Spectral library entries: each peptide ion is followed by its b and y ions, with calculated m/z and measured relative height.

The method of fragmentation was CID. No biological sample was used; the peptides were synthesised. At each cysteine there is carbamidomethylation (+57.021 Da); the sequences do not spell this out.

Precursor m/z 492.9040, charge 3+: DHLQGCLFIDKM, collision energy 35
150.058 7 y1
253.093 4 b2
276.132 2 b5++
278.153 3 y2
327.170 36 y5++
356.148 8 b6++
366.177 2 b3
383.712 8 y6++
393.180 20 y3
412.690 50 b7++
463.727 9 y7++
506.264 52 y4
542.766 22 b9++
551.257 3 b5
556.267 1 y9++
600.279 4 b10++
612.809 3 y10++
653.333 49 y5
664.327 100 b11++
711.288 20 b6
766.417 8 y6
824.372 25 b7
971.440 6 b8
1084.524 3 b9
1199.551 2 b10

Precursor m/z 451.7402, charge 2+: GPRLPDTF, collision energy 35
166.086 53 y1
267.134 43 y2
311.183 7 b3
369.201 77 b7++
424.267 53 b4
479.214 20 y4
521.319 7 b5
592.298 3 y5
636.346 63 b6
737.394 100 b7

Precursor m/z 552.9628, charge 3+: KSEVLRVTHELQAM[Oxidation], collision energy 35
166.053 7 y1
173.092 2 b3++
237.090 14 y2
365.149 3 y3
406.753 1 b7++
457.277 2 b8++
478.233 6 y4
525.806 17 b9++
590.328 11 b10++
607.276 2 y5
646.870 31 b11++
656.856 3 y11++
710.899 81 b12++
713.430 2 b6
721.377 8 y12++
744.334 3 y6
746.418 100 b13++
764.893 62 y13++

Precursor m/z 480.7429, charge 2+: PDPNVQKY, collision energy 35
182.081 6 y1
213.087 39 b2
310.176 8 y2
374.703 27 y6++
390.206 3 b7++
424.183 2 b4
432.217 3 y7++
438.235 6 y3
523.251 11 b5
537.303 2 y4
651.346 18 y5
748.399 100 y6
779.405 7 b7
863.426 5 y7

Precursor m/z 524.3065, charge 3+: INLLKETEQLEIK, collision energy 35
228.134 15 b2
260.197 25 y2
291.702 2 b5++
315.695 4 y5++
341.218 3 b3
356.224 12 b6++
380.216 16 y6++
389.239 15 y3
406.747 8 b7++
430.740 33 y7++
454.302 2 b4
471.269 14 b8++
495.261 16 y8++
502.324 27 y4
535.298 5 b9++
559.309 1 y9++
582.397 13 b5
591.840 5 b10++
615.851 71 y10++
630.382 41 y5
656.361 48 b11++
672.393 2 y11++
711.440 11 b6
712.903 11 b12++
729.414 100 y12++
759.425 19 y6
812.488 7 b7
860.472 8 y7
941.530 4 b8
989.515 8 y8
1311.715 2 b11

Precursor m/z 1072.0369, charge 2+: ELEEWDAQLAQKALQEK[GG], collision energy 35
372.177 47 b3
390.198 28 y2
501.219 60 b4
515.288 1 y8++
518.257 16 y3
571.830 2 y9++
631.341 34 y4
635.859 5 y10++
671.378 6 y11++
687.298 13 b5
702.378 26 y5
721.352 5 b12++
728.891 3 y12++
756.870 5 b13++
802.325 19 b6
813.412 19 b14++
821.931 10 y13++
830.473 66 y6
873.362 16 b7
877.441 10 b15++
886.452 19 y14++
941.963 57 b16++
950.974 19 y15++
958.532 37 y7
1001.421 22 b8
1007.516 15 y16++
1029.569 100 y8
1114.505 36 b9
1142.653 56 y9
1185.542 30 b10
1270.711 17 y10
1313.601 21 b11
1341.749 57 y11
1441.696 8 b12
1456.775 31 y12
1512.733 35 b13
1625.817 95 b14
1642.855 8 y13
1753.875 69 b15
1771.897 3 y14
1882.918 33 b16
1900.940 2 y15

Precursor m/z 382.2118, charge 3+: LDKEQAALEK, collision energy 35
147.113 2 y1
195.123 1 y3++
229.118 4 b2
230.642 2 y4++
243.632 1 b4++
276.155 2 y2
307.661 2 b5++
330.190 1 y6++
343.179 5 b6++
357.213 2 b3
389.239 6 y3
435.240 1 b8++
458.759 38 y8++
460.277 13 y4
486.256 2 b4
499.761 1 b9++
516.272 100 y9++
531.314 5 y5
685.352 1 b6
756.389 1 b7
788.415 2 y7

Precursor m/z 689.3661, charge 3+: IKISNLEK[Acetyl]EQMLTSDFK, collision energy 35
242.186 7 b2
294.181 34 y2
355.270 6 b3
355.690 2 y6++
399.740 2 b7++
409.208 11 y3
421.210 4 y7++
442.302 6 b4
484.792 9 b8++
485.239 14 y8++
496.240 41 y4
549.314 28 b9++
556.345 15 b5
597.288 96 y5
613.343 31 b10++
634.813 17 y10++
669.429 26 b6
678.863 42 b11++
699.334 4 y11++
710.372 100 y6
735.405 34 b12++
755.877 13 y12++
785.929 11 b13++
798.472 20 b7
812.898 6 y13++
829.445 9 b14++
841.412 72 y7
856.414 12 y14++
886.959 81 b15++
912.956 29 y15++
960.493 17 b16++
968.578 16 b8
969.471 42 y8
977.004 3 y16++
1097.620 18 b9
1098.514 31 y9
1225.679 5 b10
1268.619 3 y10
1356.719 2 b11

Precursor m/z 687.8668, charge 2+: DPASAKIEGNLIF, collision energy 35
279.170 6 y2
284.124 2 b3
285.648 2 b6++
371.156 2 b4
392.254 1 y3
442.193 2 b5
492.243 4 b10++
548.785 66 b11++
563.319 3 y5
570.288 5 b6
605.327 100 b12++
630.353 1 y12++
805.445 2 y7
812.415 14 b8
869.436 3 b9
933.540 4 y8
983.479 9 b10
1004.578 3 y9
1091.609 2 y10
1096.563 46 b11
1209.647 2 b12

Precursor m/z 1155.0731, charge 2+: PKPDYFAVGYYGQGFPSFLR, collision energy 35
435.271 2 y3
438.235 4 b4
522.303 2 y4
601.298 5 b5
619.356 44 y5
651.314 2 b11++
748.366 10 b6
766.425 7 y6
819.404 11 b7
823.446 21 y7
918.472 46 b8
936.459 2 y16++
951.505 7 y8
975.493 11 b9
1008.526 35 y9
1011.475 1 b18++
1042.499 53 y18++
1106.547 10 y19++
1138.557 17 b10
1171.589 36 y10
1301.620 17 b11
1334.653 21 y11
1358.642 4 b12
1391.674 100 y12
1486.700 8 b13
1490.743 32 y13
1543.722 4 b14
1561.780 23 y14
1690.790 18 b15
1708.848 14 y15
1871.911 12 y16
1874.875 2 b17
1986.938 1 y17

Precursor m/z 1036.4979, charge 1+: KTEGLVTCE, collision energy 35
308.091 4 y2
359.193 3 b3
409.139 19 y3
416.214 2 b4
508.207 6 y4
529.298 26 b5
621.291 3 y5
628.366 100 b6
678.313 15 y6
729.414 53 b7
807.355 10 y7
889.445 58 b8
908.403 25 y8

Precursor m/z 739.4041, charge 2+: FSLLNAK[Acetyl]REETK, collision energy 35
235.108 2 b2
248.160 19 y2
348.192 7 b3
377.203 4 y3
416.730 2 y6++
452.248 2 y7++
461.276 3 b4
506.246 5 y4
509.270 10 y8++
551.306 3 b9++
565.812 23 y9++
575.319 3 b5
615.828 3 b10++
622.354 34 y10++
646.356 4 b6
662.347 22 y5
665.870 15 y11++
666.351 12 b11++
816.461 3 b7
832.452 23 y6
903.489 32 y7
972.562 13 b8
1017.532 70 y8
1101.605 25 b9
1130.616 19 y9
1230.648 100 b10
1243.700 5 y10
1330.733 1 y11
1331.695 28 b11

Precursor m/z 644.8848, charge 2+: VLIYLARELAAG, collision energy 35
218.114 3 y3
331.198 1 y4
479.790 2 b8++
536.332 17 b9++
538.809 2 y10++
571.850 100 b10++
602.391 2 b5
607.369 99 b11++
616.341 3 y6
673.428 2 b6
687.378 3 y7
800.462 1 y8
829.529 2 b7
958.572 5 b8
963.526 4 y9
1071.656 20 b9
1076.610 3 y10
1142.693 8 b10